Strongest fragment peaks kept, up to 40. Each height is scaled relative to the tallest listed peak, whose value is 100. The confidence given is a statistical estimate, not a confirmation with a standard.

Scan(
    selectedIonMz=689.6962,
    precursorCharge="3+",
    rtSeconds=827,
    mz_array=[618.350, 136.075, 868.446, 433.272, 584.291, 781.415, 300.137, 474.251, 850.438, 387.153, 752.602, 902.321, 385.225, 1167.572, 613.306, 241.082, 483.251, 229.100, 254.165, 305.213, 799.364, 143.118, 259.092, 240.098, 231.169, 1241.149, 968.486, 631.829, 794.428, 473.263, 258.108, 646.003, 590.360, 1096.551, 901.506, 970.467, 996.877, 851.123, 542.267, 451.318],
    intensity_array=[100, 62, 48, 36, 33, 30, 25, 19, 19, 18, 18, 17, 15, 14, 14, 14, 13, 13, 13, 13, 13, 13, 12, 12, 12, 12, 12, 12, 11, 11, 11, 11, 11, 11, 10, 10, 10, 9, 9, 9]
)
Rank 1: [TMTpro]-QGQYSPMAIEEQVAVI, probability 0.90
Precursor mass error: -0.5 ppm
Bonds covered: 7 of 15
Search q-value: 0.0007
Source protein: ATP synthase F(1) complex subunit alpha, mitochondrial (ATP5F1A, P25705)
Protein positions: 473-488
Precursor neutral mass: 2066.067 Da
Order not shown by the fragments: G2-Q3, P6-M7, I9-A14, V15-I16
Fragment annotation:
- 136.075: Y immonium
- 229.100: int PM
- 231.169: y2
- 240.098: int EQ-H2O
- 241.082: int EE-H2O
- 258.108: int EQ
- 259.092: int EE
- 300.137: int PMA
- 305.213: cleaved tag
- 387.153: int EEQ
- 433.272: b1
- 473.263: b2-NH3
- 542.267: int PMAIE
- 590.360: a3
- 618.350: b3
- 781.415: b4
- 850.438: b5-H2O
- 868.446: b5
- 1096.551: b7
- 1167.572: b8

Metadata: The origin of the sample is Homo sapiens. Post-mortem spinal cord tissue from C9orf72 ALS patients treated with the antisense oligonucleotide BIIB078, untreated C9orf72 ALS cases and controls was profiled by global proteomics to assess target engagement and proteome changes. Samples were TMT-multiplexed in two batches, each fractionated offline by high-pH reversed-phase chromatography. Sample details: run type: fraction series; material: spinal cord tissue; extract: high-pH reversed-phase peptide fraction; fraction: 60. enzyme=trypsin. Spectra were recorded on Orbitrap Astral using HCD fragmentation.